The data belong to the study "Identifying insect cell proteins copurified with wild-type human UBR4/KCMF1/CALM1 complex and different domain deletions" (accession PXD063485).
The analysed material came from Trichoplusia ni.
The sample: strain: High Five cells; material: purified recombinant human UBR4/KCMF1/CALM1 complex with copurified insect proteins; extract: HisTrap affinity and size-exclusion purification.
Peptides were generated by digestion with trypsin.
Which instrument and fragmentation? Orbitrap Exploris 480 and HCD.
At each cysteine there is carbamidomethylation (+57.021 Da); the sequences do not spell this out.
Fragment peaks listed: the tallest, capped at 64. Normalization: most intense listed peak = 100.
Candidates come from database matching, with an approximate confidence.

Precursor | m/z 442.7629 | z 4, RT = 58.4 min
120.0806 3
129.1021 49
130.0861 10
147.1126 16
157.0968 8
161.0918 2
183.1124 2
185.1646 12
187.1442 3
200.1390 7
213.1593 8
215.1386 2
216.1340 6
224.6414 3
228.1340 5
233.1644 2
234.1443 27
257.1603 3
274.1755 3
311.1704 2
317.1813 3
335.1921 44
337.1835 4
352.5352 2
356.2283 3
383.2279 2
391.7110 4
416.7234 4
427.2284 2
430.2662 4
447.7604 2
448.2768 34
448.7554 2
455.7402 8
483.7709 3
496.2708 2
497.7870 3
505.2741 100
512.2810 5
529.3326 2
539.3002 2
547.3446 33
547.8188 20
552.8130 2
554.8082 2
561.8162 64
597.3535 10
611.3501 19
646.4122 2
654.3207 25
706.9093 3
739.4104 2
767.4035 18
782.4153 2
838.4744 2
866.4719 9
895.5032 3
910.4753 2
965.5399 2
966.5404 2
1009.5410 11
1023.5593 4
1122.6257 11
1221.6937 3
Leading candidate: VGAKPGREVDLVVITSK - 0.99
PTMs: none
Chemical formula: C78H138N22O24
Calculated mass: 1767.0254 Da
Matched intensity: 81%
Bond coverage: 11 of 16
Source protein: Protein 4.1 homolog isoform X1 (LOC113494423, A0A7E5VJS5)
Residues: 763-779
Order not shown by the fragments: V1-G2, P5-V9
Fragment annotation:
129.10 a2
130.09 y1-NH3
147.11 y1
157.10 b2
185.16 int(LV-CO)
187.14 int(IT-CO)
200.14 a3
213.16 int(LV)
215.14 int(IT)
216.13 y2-H2O
224.64 y4²⁺
228.13 b3
234.14 y2
257.16 int(GAK)
274.18 y5²⁺
317.18 y3-H2O
335.19 y3
337.18 b10³⁺
356.23 b4
430.27 y4-H2O
447.76 b9²⁺
448.28 y4
496.27 b10-H2O²⁺
505.27 b10²⁺
529.33 y5-H2O
547.34 y5
552.81 b11-H2O²⁺
561.82 b11²⁺
611.35 b12²⁺
646.41 y6
654.32 int(PGREVD)
706.91 y13²⁺
1009.54 b10
1122.63 b11
1221.69 b12